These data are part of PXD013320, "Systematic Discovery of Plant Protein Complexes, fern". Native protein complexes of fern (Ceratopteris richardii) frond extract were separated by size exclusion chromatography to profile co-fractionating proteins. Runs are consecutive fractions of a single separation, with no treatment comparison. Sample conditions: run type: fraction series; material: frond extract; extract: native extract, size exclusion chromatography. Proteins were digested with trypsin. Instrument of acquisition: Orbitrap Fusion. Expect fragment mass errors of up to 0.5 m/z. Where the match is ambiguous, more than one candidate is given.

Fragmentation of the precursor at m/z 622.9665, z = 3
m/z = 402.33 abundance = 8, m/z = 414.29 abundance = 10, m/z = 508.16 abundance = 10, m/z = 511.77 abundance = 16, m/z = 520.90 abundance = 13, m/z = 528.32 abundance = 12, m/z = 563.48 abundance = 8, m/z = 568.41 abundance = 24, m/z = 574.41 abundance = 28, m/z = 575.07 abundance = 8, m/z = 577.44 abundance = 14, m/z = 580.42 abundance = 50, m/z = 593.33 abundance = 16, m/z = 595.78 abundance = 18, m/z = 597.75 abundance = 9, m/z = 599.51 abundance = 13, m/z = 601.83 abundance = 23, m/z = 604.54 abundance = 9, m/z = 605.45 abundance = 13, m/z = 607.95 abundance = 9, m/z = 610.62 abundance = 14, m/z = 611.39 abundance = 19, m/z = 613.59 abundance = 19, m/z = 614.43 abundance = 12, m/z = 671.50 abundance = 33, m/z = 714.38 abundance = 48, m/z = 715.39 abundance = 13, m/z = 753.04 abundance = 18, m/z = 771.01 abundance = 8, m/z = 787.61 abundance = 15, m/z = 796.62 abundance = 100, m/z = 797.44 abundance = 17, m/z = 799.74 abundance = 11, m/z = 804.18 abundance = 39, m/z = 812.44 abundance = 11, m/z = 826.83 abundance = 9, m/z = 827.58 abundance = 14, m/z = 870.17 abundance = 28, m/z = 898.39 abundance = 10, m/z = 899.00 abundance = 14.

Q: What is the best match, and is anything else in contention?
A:
1. AGM[+15.9949]SYFHETIWNGLPK: 0.99

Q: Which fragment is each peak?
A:
414.29: y4
508.16: b5-H2O
528.32: y5
577.44: b10++
580.42: y14+++
597.75: y10++
671.50: y11++
714.38: y6
715.39: y6 iso1
753.04: y12++
796.62: y13++
812.44: b14++
827.58: y7
870.17: y14++
898.39: y15++